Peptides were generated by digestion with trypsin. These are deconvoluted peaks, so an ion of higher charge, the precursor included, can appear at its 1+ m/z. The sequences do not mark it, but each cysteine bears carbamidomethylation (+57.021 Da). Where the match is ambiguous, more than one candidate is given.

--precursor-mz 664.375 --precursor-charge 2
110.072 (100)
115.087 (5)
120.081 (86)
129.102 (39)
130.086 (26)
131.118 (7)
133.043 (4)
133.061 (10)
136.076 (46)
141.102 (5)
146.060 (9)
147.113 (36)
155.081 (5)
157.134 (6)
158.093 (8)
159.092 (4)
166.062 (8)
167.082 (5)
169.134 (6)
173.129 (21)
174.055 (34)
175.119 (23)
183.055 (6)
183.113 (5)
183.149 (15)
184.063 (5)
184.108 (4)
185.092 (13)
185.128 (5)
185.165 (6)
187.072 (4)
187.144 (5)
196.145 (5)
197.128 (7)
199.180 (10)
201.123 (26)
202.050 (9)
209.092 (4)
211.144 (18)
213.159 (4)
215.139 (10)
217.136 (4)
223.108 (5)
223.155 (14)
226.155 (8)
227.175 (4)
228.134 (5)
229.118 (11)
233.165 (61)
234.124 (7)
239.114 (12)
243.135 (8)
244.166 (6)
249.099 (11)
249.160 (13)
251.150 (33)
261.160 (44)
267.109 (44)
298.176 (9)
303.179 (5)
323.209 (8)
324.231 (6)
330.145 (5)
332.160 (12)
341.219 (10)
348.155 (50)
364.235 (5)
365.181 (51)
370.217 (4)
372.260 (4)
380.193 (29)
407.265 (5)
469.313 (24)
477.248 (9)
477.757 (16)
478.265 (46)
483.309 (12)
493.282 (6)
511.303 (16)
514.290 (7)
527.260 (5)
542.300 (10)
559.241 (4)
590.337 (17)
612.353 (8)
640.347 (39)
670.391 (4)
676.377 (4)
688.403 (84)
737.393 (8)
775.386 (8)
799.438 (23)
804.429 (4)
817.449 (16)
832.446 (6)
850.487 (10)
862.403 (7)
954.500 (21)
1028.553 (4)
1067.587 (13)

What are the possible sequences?
1. FLLHEPIIW(+31.99)K (0.90)

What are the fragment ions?
147.113: y1 +K
365.181: y2 +W(+31.99)
478.265: y3 +I
688.403: y5 +PI
817.449: y6 +E
954.500: y7 +H
477.757: y7++
1067.587: y8 +L
261.160: b2 +FL
511.303: b4 +LH
640.347: b5 +E
737.393: b6 +P
850.487: b7 +I
129.102: y1-H2O
130.086: y1-NH3
348.155: y2-NH3
799.438: y6-H2O
233.165: a2
483.309: a4
612.353: a5
183.149: internal PI-CO
199.180: internal LL-CO
211.144: internal PI
223.155: internal LH-CO
227.175: internal LL
239.114: internal HE-CO
249.099: internal HE-H2O
251.150: internal LH
267.109: internal HE
324.231: internal PII
332.160: internal IW(+31.99)
364.235: internal LLH
380.193: internal LHE
477.248: internal LHEP
542.300: internal PIIW(+31.99)
110.072: immonium H
120.081: immonium F
159.092: immonium W

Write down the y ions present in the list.
y1, y2, y3, y5, y6, y7 and y8.

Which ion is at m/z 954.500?
The annotation at m/z 954.500 is y7, which stands for the last 7 residues (HEPIIWK), charge 1+.

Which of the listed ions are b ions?
b2, b4, b5, b6 and b7.

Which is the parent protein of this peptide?
Pescadillo homolog (SFRICE_015315, A0A2H1VIK2, Spodoptera frugiperda), residues 72 to 81; number of other genes with the same peptide: 2.